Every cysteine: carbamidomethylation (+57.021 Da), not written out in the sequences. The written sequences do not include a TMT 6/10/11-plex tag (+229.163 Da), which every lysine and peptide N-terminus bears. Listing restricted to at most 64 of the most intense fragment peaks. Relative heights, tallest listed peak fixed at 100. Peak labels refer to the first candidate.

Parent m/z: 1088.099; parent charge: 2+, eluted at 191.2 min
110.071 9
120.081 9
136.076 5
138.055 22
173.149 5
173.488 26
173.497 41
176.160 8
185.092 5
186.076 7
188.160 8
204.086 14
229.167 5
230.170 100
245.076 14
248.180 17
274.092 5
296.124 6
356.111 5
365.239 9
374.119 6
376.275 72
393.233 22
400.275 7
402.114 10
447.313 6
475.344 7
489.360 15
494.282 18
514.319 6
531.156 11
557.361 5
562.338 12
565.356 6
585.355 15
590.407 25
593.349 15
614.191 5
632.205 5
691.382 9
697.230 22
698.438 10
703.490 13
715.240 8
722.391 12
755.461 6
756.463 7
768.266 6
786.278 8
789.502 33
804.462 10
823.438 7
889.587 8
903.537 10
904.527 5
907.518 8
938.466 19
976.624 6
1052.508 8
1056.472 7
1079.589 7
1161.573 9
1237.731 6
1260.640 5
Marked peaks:
376.28	y1
489.36	y2
590.41	y3
703.49	y4
889.59	y6
976.62	y7
1237.73	y9
393.23	b1
494.28	b2
593.35	b3
722.39	b4
823.44	b5
938.47	b6
1052.51	b7
365.24	a1
565.36	a3
1079.59	precursor-NH3^2+
120.08	imm(F)
136.08	imm(Y)
230.17	intact tag
Leading candidate: YTVETDNFSSVLTIK
Match confidence: high
Formula: C93[13C]8H161N19[15N]2O31
Calculated monoisotopic mass: 2174.1876 Da
Intensity explained: 46%
Backbone bonds with an ion: 13 of 14
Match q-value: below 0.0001
Observed mass: 2174.183 Da
Order not fixed by the main ion series: S10-V11

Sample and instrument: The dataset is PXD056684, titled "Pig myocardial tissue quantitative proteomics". Organism of origin: Sus scrofa domesticus. Conditions of this sample: strain: Large White; material: myocardial tissue. The protease here was trypsin. Instrument used: Orbitrap Fusion. Fragmentation used: HCD.